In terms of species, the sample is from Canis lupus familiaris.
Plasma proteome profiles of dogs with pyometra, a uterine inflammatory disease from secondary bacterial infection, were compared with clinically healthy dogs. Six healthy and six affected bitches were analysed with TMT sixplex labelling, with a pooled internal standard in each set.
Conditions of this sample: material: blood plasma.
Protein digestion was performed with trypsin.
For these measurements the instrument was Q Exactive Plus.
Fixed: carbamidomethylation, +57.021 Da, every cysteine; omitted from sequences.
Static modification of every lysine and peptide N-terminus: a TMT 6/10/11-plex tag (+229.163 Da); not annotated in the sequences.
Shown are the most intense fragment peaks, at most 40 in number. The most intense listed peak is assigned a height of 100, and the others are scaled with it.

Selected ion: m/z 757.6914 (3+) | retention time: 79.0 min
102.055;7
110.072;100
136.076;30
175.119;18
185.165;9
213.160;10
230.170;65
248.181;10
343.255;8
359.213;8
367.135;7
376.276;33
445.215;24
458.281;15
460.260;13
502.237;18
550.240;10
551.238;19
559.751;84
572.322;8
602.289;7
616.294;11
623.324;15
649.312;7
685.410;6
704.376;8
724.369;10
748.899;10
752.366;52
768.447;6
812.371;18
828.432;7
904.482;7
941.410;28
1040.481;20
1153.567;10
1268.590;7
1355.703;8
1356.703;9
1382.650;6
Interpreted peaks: y1 +R at 175.119, y4 +CNT at 550.240, y5 +V at 649.312, y6 +Y at 812.371, y7 +E at 941.410, y8 +V at 1040.481, y9 +L at 1153.567, y10 +D at 1268.590, b1 +E at 359.213, b2 +T at 460.260, b3 +Y at 623.324, b4 +E at 752.366, b5++ +H at 445.215, b6++ +N at 502.237, b7++ +D at 559.751, b8++ +L at 616.294, b7-NH3++ at 551.238, a4 at 724.369, int(LV-CO) at 185.165, int(LV) at 213.160, int(HND) at 367.135, immonium E at 102.055, immonium H at 110.072, immonium Y at 136.076, intact tag at 230.170
Plausible peptides:
1. ETYEHNDLVEYVCNTR	very strong
Modifications: only the fixed ones | Theoretical neutral mass: 2270.0477 Da | Error: +2.1 ppm | Backbone bonds with an ion: 13 of 15 | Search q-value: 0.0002 | Protein: Complement factor H (CFH, A0A8C0S2A6) | Species: Canis lupus | Measured neutral mass: 2270.052 Da | Order not shown by the fragments: C13-T15